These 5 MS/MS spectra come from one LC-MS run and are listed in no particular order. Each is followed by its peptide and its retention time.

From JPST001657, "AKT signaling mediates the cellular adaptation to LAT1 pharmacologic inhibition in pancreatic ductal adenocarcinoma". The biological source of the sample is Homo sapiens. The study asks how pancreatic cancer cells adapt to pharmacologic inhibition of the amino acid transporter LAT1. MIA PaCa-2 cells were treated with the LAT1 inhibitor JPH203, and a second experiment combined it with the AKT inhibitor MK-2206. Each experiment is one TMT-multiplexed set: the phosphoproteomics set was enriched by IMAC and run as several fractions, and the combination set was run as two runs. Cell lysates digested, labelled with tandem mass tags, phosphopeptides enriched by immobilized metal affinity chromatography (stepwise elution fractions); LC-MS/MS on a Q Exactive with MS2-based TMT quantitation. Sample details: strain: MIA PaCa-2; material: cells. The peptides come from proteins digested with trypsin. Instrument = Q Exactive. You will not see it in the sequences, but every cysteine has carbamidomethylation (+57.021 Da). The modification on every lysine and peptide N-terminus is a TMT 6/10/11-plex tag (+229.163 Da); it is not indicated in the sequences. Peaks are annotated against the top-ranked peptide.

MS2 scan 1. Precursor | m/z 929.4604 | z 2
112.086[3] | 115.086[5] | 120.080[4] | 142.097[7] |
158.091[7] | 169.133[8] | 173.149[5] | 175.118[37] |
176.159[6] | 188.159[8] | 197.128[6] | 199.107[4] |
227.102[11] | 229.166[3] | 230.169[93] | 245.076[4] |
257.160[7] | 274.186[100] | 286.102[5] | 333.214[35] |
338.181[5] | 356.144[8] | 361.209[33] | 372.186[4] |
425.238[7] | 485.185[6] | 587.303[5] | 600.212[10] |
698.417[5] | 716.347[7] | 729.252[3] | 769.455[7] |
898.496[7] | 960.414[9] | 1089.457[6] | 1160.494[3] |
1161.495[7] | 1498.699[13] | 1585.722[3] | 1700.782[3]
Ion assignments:
  175.118 y1
  274.186 y2
  698.417 y6
  769.455 y7
  898.496 y8
  361.209 b1
  587.303 b3
  716.347 b4
  960.414 b6
  1089.457 b7
  1160.494 b8
  158.091 y1-NH3
  257.160 y2-NH3
  372.186 y3-NH3
  333.214 a1
  169.133 int PV-CO
  197.128 int PV
  199.107 int PE-CO
  227.102 int PE
  245.076 int ED
  356.144 int PEE
  425.238 int PVLD
  485.185 int PEEE
  600.212 int PEEED
  729.252 int PEEEDE
  112.086 imm R-NH3
  230.169 tag ion
Best hit: MPEEEDEAPVLDVR, 0.99
Elution time: 98.9 minutes

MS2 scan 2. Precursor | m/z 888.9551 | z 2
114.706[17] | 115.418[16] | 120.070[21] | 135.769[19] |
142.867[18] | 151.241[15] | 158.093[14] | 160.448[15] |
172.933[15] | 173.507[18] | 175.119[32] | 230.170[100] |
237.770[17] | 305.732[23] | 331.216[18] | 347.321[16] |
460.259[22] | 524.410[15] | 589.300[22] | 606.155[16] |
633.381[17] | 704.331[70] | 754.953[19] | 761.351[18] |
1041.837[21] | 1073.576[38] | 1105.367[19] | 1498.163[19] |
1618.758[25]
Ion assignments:
  633.381 y3
  1073.576 y8
  331.216 b1
  460.259 b2
  589.300 b3
  704.331 b4
  761.351 b5
  230.170 tag ion
Best hit: TEEDGPANTEQK, 0.99
Elution time: 52.8 minutes

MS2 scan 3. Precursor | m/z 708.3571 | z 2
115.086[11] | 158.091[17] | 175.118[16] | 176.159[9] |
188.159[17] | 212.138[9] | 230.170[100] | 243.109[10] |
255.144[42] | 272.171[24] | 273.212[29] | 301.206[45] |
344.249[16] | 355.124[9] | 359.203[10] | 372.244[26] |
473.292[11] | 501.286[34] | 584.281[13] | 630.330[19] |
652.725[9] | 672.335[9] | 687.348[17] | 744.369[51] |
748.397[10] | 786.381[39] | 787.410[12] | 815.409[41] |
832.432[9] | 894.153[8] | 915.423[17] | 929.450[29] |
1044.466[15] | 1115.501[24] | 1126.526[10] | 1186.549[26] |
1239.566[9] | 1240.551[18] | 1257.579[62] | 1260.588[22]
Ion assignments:
  175.118 y1
  272.171 y2
  359.203 y3
  672.335 y6
  786.381 y8
  915.423 y9
  1044.466 y10
  1115.501 y11
  301.206 b1
  372.244 b2
  501.286 b3
  630.330 b4
  687.348 b5
  744.369 b6
  815.409 b7
  929.450 b8
  158.091 y1-NH3
  255.144 y2-NH3
  584.281 y5-NH3
  1126.526 b10-H2O
  273.212 a1
  344.249 a2
  473.292 a3
  787.410 a7
  243.109 int NQ
  230.170 tag ion
Best hit: AAEEGGANQSPR, 0.99
Elution time: 35.8 minutes

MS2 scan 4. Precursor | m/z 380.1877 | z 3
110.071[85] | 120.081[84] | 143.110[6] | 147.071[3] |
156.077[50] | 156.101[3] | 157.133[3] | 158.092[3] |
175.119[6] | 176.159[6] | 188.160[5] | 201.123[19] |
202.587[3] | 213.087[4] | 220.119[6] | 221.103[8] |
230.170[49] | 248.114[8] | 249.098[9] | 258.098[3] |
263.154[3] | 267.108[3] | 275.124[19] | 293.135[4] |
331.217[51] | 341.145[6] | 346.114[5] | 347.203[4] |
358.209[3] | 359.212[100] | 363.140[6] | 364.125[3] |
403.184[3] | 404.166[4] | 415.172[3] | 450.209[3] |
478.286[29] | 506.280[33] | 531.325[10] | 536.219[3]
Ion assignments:
  156.077 y1
  293.135 y2
  147.071 y2 2+
  536.219 y4
  359.212 b1
  506.280 b2
  275.124 y2-H2O
  403.184 y3-H2O
  404.166 y3-NH3
  202.587 y3-NH3 2+
  331.217 a1
  478.286 a2
  213.087 int PD
  341.145 int PDQ
  110.071 imm H
  120.081 imm F
  230.170 tag ion
Best hit: EFPDQHH, 0.98
Elution time: 45.5 minutes

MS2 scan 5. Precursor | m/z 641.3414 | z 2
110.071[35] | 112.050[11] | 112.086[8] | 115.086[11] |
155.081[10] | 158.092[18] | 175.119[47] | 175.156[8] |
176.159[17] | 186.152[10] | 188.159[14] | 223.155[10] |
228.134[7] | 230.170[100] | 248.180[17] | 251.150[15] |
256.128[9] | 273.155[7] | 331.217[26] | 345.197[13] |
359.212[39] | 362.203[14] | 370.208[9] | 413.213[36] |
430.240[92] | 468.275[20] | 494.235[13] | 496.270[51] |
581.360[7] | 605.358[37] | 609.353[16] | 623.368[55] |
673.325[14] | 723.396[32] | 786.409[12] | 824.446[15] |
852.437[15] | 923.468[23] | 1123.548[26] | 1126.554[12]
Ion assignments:
  175.119 y1
  430.240 y4
  673.325 y6
  786.409 y7
  923.468 y8
  359.212 b1
  496.270 b2
  609.353 b3
  723.396 b4
  362.203 b4 2+
  852.437 b5
  158.092 y1-NH3
  413.213 y4-NH3
  331.217 a1
  468.275 a2
  581.360 a3
  824.446 a5
  155.081 int PG
  223.155 int HL-CO
  228.134 int LN
  251.150 int HL
  256.128 int PGT
  494.235 int HLNE
  110.071 imm H
  112.086 imm R-NH3
  230.170 tag ion
Best hit: EHLNEPGTR, 0.99
Elution time: 41.0 minutes